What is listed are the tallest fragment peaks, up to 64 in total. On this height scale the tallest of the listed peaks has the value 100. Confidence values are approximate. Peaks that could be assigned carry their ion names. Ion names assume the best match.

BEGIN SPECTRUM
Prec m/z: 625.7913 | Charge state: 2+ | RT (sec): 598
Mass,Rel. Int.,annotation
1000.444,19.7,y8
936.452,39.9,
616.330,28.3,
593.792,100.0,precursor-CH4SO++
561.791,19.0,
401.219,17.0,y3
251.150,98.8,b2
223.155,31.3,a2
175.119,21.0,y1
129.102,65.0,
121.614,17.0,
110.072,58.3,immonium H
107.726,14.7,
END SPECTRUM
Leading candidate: HLAM[Oxidation]M[Oxidation]PHPER
Est. probability: 0.90
Competing matches: none found
Modified residues: oxidation on M4 and oxidation on M5; Elemental formula: C52H83N17O15S2; Calculated monoisotopic mass: 1249.5696 Da; Precursor mass error: -1.2 ppm; Backbone bonds with an ion: 3 of 9; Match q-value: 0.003; Taxon: Nasonia vitripennis; Precursor neutral mass: 1249.568 Da

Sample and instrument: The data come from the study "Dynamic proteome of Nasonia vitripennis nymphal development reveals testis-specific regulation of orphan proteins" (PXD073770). The biological material was derived from Nasonia vitripennis. Enzymatic digestion was performed using trypsin. Note that the instrument was Q Exactive HF.